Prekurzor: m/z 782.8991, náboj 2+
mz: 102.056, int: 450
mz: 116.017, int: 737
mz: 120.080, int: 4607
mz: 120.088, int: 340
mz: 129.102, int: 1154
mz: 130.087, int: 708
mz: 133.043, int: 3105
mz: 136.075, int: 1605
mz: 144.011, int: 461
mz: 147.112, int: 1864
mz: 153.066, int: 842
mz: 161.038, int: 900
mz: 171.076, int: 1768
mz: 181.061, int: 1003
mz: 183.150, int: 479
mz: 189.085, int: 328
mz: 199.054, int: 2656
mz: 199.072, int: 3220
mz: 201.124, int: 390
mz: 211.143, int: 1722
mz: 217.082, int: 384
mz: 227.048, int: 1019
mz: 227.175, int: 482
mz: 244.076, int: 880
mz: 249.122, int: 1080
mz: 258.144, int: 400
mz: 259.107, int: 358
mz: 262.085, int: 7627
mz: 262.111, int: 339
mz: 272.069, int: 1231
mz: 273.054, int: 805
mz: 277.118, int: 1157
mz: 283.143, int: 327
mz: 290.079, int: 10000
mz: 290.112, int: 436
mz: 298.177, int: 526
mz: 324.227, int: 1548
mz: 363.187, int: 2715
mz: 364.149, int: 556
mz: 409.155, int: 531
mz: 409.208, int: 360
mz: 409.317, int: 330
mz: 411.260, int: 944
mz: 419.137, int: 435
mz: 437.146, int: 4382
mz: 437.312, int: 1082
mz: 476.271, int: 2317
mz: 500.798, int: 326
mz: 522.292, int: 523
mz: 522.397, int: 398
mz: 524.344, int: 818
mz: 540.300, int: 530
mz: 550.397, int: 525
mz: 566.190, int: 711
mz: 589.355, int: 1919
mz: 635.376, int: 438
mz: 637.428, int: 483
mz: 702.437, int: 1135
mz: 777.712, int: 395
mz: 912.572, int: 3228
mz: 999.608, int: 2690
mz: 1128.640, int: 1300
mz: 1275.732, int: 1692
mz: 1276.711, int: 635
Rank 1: C(cam)EFESPLLLLSEK - 99%
Calculated monoisotopic mass: 1563.7854 Da
Explained intensity: 77%
Backbone bonds with an ion: 9 of 12
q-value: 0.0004
Neutral mass: 1563.784 Da
Order not fixed by the main ion series: C1-E2, P6-L7, S11-E12
Fragment matches: y1 = 147.112, y3 = 363.187, y4 = 476.271, y5 = 589.355, y6 = 702.437, y8 = 912.572, y9 = 999.608, y10 = 1128.640, b2 = 290.079, b3 = 437.146, b4 = 566.190, y1-H2O = 129.102, y1-NH3 = 130.087, y2-H2O = 258.144, b2-H2O = 272.069, b3-H2O = 419.137, a1 = 133.043, a2 = 262.085, a3 = 409.155, internal-PL-CO = 183.150, internal-ES-CO = 189.085, internal-ES-H2O = 199.072, internal-LS = 201.124, internal-PL = 211.143, internal-ES = 217.082, internal-LL = 227.175, internal-EF-CO = 249.122, internal-EF-H2O = 259.107, internal-EF = 277.118, internal-SPL = 298.177, internal-PLL = 324.227, internal-FES = 364.149, internal-SPLL = 411.260, internal-PLLL = 437.312, internal-PLLLL = 550.397, internal-PLLLLS = 637.428, imm E = 102.056, imm F = 120.080

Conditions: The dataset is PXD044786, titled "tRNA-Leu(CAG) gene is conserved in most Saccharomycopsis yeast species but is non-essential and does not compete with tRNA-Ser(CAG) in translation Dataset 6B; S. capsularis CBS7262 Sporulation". Source organism: Saccharomycopsis capsularis. Cells scraped from YM agar after 24 days at 25°C; PreOmics iST lysis and LysC/trypsin digestion, with or without iST pseudo-fractionation; nanoLC C18 with 60 or 180 min gradient; Q Exactive DDA top-12 HCD. Protein cleavage by trypsin. The fragmentation method was HCD, and the measurements were made on Q Exactive.